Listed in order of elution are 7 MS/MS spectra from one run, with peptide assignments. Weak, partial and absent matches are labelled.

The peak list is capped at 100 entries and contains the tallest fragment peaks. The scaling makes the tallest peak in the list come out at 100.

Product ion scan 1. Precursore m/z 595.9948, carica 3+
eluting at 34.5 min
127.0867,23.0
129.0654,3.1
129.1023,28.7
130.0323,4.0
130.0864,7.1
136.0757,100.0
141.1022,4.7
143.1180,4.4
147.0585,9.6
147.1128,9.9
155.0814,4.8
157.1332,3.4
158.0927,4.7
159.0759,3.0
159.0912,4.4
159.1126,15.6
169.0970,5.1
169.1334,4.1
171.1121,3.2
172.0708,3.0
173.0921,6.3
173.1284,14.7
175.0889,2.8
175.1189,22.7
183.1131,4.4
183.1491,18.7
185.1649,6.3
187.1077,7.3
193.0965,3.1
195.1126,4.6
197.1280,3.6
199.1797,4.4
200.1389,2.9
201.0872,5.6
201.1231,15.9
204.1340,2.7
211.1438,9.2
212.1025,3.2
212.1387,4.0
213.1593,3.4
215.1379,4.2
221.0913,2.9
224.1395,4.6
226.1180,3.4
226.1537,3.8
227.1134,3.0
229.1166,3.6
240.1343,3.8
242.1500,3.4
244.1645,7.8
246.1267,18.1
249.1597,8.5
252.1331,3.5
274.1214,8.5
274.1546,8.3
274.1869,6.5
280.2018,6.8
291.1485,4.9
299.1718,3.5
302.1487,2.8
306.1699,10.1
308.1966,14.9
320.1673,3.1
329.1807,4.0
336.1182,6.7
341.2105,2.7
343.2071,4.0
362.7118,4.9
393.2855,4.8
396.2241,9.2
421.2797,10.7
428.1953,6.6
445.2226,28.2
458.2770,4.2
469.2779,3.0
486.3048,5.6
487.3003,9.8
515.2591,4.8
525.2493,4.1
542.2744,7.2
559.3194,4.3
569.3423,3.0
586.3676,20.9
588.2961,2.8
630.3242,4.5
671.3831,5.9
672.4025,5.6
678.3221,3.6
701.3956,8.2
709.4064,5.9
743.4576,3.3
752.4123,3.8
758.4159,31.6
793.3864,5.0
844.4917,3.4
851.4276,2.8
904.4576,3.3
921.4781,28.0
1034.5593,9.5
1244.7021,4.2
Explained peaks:
* 129.1023 = y1-H2O
* 130.0864 = y1-NH3
* 136.0757 = imm Y
* 147.1128 = y1
* 226.1537 = y2-H2O
* 244.1645 = y2
* 308.1966 = internal PPI
* 320.1673 = b5++
* 336.1182 = internal YGD
* 343.2071 = internal VSR
* 421.2797 = internal PPII
* 428.1953 = b3-NH3
* 445.2226 = b3
* 487.3003 = y4
* 525.2493 = b4-NH3
* 542.2744 = b4
* 569.3423 = y5-NH3
* 586.3676 = y5
* 671.3831 = y12++
* 701.3956 = y6
* 752.4123 = b6
* 758.4159 = y7
* 904.4576 = y8-NH3
* 921.4781 = y8
* 1034.5593 = y9
* 1244.7021 = y11
Shortlist: {"(cam)-C(cam)VKPPIIYGDVSRPK": 0.40, "C(cam)VK(cam)PPIIYGDVSRPK": 0.30}
Same sequence; the site is what is uncertain.

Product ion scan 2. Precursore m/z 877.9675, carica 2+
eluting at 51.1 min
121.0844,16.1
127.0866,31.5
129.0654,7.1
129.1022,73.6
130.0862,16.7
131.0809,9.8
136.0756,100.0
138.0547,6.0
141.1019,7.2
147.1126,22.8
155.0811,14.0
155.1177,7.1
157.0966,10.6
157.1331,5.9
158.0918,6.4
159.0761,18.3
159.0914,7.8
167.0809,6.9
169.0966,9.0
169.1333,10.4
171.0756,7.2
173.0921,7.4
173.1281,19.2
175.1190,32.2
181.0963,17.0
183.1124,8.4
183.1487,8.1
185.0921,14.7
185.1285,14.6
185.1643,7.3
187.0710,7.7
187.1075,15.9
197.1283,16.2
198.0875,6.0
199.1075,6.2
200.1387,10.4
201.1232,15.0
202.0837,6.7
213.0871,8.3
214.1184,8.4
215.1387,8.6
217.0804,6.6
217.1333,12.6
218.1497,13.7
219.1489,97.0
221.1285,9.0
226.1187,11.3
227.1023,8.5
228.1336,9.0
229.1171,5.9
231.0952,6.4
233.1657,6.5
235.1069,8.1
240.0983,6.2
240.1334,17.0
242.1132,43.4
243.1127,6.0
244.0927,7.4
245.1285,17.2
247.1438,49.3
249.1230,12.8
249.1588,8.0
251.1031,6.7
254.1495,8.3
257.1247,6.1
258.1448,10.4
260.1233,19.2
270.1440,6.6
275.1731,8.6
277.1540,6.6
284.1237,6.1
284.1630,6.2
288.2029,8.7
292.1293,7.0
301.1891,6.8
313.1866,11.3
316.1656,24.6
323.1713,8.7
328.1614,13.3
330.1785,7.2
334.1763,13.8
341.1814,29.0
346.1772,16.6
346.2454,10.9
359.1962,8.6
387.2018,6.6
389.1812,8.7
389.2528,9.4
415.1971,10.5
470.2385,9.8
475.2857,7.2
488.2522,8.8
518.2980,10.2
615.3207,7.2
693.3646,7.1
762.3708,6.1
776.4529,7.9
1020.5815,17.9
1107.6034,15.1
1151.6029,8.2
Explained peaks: none made
Shortlist: none found

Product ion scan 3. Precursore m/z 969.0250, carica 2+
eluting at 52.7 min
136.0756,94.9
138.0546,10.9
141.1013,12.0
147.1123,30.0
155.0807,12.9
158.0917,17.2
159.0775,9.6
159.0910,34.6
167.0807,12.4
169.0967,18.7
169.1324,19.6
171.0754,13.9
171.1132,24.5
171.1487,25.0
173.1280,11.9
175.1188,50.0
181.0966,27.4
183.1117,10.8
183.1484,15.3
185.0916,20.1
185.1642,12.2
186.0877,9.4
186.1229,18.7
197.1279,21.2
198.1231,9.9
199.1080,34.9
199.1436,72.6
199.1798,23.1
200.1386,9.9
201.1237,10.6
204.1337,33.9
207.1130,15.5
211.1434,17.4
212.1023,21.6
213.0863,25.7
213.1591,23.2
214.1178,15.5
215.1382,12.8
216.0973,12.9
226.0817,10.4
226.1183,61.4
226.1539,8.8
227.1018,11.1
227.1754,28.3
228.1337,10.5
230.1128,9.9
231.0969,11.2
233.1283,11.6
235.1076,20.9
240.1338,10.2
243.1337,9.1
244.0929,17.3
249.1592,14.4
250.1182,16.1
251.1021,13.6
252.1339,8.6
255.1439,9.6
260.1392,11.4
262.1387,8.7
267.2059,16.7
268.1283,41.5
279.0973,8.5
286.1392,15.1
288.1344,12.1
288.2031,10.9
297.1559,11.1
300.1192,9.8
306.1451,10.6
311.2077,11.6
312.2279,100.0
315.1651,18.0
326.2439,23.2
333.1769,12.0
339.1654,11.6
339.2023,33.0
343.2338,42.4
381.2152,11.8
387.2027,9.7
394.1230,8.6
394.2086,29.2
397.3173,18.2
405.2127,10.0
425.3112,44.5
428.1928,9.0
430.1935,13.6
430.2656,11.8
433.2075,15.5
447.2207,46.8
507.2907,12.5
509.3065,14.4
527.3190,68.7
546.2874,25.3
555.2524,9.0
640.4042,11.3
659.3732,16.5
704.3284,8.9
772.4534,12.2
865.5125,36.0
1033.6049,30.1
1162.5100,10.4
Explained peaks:
* 147.1123 = y1
* 171.1132 = a2
* 181.0966 = b2-H2O
* 199.1080 = b2
* 268.1283 = b3-H2O
* 286.1392 = b3
* 343.2338 = y3
* 405.2127 = a4
* 430.2656 = y4
* 433.2075 = b4
* 509.3065 = y5-H2O
* 527.3190 = y5
* 640.4042 = y6
* 865.5125 = y8
* 1033.6049 = y10
Shortlist: {"PTSFASALEPAPQIPSPVK": 0.98}
Molecular formula: C89H141N21O27 | Order not shown by the fragments: P1-T2, A5-E9, P10-A11, P12-Q13, P17-V18

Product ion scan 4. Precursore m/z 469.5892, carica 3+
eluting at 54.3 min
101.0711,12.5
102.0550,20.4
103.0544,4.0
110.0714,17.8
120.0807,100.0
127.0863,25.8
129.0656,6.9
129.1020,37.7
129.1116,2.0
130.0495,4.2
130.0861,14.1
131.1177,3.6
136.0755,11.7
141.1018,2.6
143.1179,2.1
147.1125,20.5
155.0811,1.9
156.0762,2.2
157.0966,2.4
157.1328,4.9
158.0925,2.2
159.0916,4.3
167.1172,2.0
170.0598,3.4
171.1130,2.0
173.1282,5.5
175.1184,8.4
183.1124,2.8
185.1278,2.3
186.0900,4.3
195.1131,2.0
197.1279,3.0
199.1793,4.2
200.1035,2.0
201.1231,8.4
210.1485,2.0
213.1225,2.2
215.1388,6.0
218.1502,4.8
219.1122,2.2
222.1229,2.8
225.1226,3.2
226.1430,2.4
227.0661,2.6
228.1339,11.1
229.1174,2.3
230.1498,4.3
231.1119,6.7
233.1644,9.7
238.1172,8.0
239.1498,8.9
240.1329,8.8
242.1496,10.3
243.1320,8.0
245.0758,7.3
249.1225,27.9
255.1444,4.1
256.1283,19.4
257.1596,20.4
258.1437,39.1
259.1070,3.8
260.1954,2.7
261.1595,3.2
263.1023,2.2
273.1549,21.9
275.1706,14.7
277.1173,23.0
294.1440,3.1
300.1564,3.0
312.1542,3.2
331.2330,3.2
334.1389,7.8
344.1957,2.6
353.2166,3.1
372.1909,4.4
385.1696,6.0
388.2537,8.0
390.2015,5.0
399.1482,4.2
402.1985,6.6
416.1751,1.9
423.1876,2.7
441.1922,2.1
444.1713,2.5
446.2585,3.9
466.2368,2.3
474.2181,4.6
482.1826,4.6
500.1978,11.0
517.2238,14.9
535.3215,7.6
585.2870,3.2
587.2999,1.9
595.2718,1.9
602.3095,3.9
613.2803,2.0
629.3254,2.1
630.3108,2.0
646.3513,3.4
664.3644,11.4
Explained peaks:
* 101.0711 = imm Q
* 102.0550 = imm E
* 120.0807 = imm F
* 129.1020 = y1-H2O
* 130.0861 = y1-NH3
* 147.1125 = y1
* 255.1444 = b2-H2O
* 256.1283 = b2-NH3
* 257.1596 = y2-H2O
* 258.1437 = y2-NH3
* 273.1549 = b2
* 275.1706 = y2
* 372.1909 = internal IEF-H2O
* 385.1696 = b3-NH3
* 388.2537 = y3
* 390.2015 = internal IEF
* 402.1985 = b3
* 416.1751 = internal K(carb)ED
* 500.1978 = b4-NH3
* 517.2238 = b4
* 535.3215 = y4
* 602.3095 = a5
* 613.2803 = b5-NH3
* 630.3108 = b5
* 646.3513 = y5-H2O
* 664.3644 = y5
Shortlist: {"TK(carb)EDIIEFIQK": 0.80, "(carb)-TKEDIIEFIQK": 0.10}
Same sequence; the site is what is uncertain.

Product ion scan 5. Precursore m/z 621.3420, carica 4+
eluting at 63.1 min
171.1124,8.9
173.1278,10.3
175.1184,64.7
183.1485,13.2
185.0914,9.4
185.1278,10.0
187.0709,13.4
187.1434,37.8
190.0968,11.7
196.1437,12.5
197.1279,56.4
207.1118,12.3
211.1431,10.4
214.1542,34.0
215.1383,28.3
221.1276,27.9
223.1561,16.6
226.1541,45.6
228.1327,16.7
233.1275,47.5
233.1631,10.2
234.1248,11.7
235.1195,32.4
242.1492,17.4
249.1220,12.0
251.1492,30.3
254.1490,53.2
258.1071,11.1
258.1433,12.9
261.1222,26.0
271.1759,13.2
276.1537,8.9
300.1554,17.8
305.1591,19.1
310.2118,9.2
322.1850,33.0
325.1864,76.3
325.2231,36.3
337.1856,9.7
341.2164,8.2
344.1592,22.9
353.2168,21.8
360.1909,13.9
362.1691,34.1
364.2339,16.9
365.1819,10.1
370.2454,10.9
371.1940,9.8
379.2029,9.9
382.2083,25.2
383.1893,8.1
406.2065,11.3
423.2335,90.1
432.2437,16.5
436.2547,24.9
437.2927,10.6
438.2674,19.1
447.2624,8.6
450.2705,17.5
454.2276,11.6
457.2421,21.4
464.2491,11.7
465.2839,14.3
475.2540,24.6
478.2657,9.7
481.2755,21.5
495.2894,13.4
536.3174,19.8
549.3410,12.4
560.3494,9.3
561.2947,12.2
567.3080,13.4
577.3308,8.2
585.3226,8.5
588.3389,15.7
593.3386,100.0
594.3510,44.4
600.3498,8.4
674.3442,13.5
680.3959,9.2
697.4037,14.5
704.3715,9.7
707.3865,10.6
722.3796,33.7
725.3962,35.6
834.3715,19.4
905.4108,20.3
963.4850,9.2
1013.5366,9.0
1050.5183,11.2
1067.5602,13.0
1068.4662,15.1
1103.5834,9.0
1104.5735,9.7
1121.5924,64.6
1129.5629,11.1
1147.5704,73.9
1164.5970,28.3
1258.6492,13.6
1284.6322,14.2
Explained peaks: none made
Shortlist: no confident match

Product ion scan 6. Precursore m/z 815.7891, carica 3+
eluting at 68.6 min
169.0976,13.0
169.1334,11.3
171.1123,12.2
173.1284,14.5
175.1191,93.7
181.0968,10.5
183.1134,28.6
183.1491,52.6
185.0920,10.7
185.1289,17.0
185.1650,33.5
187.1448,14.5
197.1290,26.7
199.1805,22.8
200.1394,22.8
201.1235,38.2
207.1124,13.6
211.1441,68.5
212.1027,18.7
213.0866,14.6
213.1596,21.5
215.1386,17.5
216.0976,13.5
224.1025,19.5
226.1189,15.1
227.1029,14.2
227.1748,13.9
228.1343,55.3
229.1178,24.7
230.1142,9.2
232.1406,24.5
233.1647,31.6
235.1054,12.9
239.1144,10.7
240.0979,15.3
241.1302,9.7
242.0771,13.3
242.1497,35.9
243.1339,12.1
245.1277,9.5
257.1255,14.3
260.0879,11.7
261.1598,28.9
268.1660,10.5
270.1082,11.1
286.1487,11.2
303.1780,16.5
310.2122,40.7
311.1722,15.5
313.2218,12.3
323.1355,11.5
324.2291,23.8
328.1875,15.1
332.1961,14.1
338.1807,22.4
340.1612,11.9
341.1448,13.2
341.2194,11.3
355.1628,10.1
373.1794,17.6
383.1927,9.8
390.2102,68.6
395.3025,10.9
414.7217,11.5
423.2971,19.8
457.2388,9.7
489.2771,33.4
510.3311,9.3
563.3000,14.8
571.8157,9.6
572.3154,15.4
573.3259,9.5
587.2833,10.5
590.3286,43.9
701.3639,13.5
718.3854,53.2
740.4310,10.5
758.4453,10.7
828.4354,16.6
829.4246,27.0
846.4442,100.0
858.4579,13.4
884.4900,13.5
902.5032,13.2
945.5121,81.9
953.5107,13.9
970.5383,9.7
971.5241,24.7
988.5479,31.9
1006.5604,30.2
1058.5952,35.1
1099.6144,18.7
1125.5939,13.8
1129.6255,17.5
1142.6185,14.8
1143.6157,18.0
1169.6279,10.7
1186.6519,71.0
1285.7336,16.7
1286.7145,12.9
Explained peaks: none made
Shortlist: unassigned

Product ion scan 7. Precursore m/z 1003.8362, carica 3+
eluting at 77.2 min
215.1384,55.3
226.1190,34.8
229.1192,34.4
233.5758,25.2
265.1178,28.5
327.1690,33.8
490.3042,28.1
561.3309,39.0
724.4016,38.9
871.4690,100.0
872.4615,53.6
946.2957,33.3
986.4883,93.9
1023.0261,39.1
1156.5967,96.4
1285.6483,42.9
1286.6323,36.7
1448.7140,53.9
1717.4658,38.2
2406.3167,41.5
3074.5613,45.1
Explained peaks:
* 215.1384 = b2
* 229.1192 = internal ID
* 490.3042 = y4
* 561.3309 = y5
* 724.4016 = y6
* 871.4690 = y7
* 986.4883 = y8
* 1156.5967 = y10
* 1285.6483 = y11
* 1448.7140 = b14
Shortlist: {"TLSSTAQTTIEIDSLYEGIDFYATITR": 0.90}
Molecular formula: C133H209N31O48 | Order not shown by the fragments: T1-L2, S3-S14, L15-Y16, G18-I19, T24-R27

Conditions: Proteins were proteolysed with trypsin. Fragmentation = HCD.